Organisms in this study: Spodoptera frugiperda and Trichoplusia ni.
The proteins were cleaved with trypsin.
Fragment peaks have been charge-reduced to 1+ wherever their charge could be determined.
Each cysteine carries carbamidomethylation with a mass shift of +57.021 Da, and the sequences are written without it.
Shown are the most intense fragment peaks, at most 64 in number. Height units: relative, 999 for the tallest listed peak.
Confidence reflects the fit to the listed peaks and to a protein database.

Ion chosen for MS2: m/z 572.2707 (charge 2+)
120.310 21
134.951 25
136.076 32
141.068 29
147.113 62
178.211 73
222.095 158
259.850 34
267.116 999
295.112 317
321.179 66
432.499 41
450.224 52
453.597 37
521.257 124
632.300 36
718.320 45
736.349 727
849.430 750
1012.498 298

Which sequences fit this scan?
MYLSQAESSK
Estimated confidence: very strong, 99%
Runners-up: none

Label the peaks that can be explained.
267.116 (a2), 849.430 (y8), 736.349 (y7), 295.112 (b2), 1012.498 (y9), 521.257 (y5), 321.179 (y3), 147.113 (y1), 450.224 (y4), 136.076 (imm(Y))

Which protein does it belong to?
HEAT repeat-containing protein 6 (LOC113499079, A0A7E5W3L4, Trichoplusia ni), residues 448 to 457.